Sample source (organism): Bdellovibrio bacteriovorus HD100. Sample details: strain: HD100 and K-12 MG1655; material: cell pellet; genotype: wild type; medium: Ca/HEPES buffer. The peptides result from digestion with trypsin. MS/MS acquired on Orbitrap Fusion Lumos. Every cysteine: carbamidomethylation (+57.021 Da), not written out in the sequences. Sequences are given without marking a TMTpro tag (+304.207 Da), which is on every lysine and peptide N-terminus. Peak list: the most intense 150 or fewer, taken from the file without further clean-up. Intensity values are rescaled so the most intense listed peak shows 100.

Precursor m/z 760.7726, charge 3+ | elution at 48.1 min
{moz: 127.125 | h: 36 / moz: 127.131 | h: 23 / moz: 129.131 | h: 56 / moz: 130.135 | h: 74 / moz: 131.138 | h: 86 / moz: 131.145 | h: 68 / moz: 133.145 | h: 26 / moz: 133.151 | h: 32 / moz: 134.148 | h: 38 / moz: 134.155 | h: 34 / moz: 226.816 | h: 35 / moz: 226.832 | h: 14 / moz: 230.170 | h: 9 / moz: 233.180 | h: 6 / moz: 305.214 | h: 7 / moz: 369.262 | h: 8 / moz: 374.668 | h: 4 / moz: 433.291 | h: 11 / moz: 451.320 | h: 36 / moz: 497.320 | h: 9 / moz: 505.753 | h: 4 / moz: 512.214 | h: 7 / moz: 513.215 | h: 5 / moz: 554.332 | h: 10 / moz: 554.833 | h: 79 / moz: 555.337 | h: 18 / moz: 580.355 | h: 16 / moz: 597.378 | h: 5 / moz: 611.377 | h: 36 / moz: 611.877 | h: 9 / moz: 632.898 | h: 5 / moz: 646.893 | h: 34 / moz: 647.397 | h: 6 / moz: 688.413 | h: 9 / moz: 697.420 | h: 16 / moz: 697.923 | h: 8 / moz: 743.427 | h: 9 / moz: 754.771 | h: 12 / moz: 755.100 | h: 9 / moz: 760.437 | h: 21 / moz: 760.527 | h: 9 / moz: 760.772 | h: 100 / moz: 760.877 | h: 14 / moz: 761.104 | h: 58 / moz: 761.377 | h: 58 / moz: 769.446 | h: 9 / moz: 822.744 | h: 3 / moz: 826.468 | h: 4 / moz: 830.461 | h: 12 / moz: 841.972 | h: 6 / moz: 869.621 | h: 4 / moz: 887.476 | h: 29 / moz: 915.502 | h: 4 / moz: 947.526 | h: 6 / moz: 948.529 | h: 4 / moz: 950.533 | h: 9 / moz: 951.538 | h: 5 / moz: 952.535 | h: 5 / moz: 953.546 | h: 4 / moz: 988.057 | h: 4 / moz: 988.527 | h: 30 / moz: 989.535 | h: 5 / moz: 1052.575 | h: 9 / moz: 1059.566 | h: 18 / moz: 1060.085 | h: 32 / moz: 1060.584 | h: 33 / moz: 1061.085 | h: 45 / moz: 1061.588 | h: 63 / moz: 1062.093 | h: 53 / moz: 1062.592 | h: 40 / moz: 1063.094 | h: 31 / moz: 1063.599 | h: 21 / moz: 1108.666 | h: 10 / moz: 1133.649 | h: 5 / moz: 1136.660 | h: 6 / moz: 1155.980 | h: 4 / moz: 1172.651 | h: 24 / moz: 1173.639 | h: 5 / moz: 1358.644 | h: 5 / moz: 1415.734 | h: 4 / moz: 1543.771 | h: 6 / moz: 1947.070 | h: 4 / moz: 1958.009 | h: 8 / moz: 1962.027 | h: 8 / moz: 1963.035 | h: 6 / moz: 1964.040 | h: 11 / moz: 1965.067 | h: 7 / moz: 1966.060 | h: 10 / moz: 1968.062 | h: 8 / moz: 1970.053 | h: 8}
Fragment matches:
ion	m/z
tag reporter	127.125
tag reporter	127.131
tag reporter	129.131
tag reporter	130.135
tag reporter	131.138
tag reporter	131.145
tag reporter	133.145
tag reporter	133.151
tag reporter	134.148
tag reporter	134.155
intact tag	305.214
b1++	369.262
b2++	433.291
y1	451.320
b3++	497.320
b4++	554.833
b4++ isotope	555.337
b5++	611.377
b5++ isotope	611.877
b6++	646.893
b6++ isotope	647.397
b7-H2O++	688.413
b7++	697.420
b7++ isotope	697.923
y3	743.427
precursor-H2O+++	754.771
precursor-H2O+++ isotope	755.100
precursor+++	760.772
precursor+++ isotope	761.104
b9++	769.446
y4	830.461
b10-H2O++	841.972
y5	887.476
b11++	915.502
y6	988.527
y6 isotope	989.535
y7	1059.566
b4	1108.666
y8	1172.651
y10	1415.734
Assignment: KQQDLATGSYEK (0.99)
Chemical formula: C82[13C]21H169N19[15N]6O31
Calculated mass: 2279.2943 Da
Mass error: +0.7 ppm
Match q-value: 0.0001